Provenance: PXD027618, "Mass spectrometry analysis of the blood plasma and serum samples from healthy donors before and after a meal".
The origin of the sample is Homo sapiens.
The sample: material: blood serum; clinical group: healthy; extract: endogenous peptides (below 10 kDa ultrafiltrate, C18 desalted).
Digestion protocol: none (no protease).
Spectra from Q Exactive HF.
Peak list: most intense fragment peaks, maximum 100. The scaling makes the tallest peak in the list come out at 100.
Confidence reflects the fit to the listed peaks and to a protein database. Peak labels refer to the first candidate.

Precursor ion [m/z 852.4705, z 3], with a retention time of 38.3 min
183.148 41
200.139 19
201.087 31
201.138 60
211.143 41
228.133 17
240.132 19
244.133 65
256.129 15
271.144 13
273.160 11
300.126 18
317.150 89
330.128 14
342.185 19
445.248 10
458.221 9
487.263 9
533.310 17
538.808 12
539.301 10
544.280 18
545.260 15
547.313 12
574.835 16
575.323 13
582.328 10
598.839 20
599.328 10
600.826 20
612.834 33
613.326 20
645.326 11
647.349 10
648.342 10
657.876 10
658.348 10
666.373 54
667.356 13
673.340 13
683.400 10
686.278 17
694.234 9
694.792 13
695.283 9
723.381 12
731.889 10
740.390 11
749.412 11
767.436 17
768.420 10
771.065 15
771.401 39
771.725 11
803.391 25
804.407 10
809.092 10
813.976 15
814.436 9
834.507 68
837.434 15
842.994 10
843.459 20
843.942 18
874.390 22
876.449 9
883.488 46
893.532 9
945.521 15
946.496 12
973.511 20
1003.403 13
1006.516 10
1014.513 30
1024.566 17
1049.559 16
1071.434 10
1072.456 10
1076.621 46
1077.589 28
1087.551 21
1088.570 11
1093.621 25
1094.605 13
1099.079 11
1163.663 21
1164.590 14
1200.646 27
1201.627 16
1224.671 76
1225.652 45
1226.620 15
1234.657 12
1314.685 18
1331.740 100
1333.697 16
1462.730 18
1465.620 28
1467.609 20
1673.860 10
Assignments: y13 = 1331.740, b11 = 1224.671, y13++ = 666.373, b8 = 883.488, y10 = 1076.621, b11++ = 612.834, b2 = 201.087, b10 = 1093.621, y11 = 1163.663, internal PIM = 342.185, b16-H2O++ = 843.942, b20++ = 1049.559, internal PAS = 256.129, b5 = 545.260, b18++ = 945.521, b3 = 330.128, b6 = 673.340, y10++ = 538.808, b10++ = 547.313, y14-NH3++ = 723.381, b21++ = 1099.079, b14++ = 740.390, y14++ = 731.889, y11++ = 582.328, b4 = 458.221
Best candidate: AEEKSKPIPIMPASPQKGHAVNLL
Match confidence: 99%
Modified residues: none; Molecular formula: C114H191N31O33S; Calculated monoisotopic mass: 2554.3941 Da; Error: -1.7 ppm; Protein: Dynamin-1-like protein (DNM1L, O00429); Order not fixed by the main ion series: A1-E2, P7-I8, P9-I10, P12-A13, P15-G18, H19-A20, N22-L24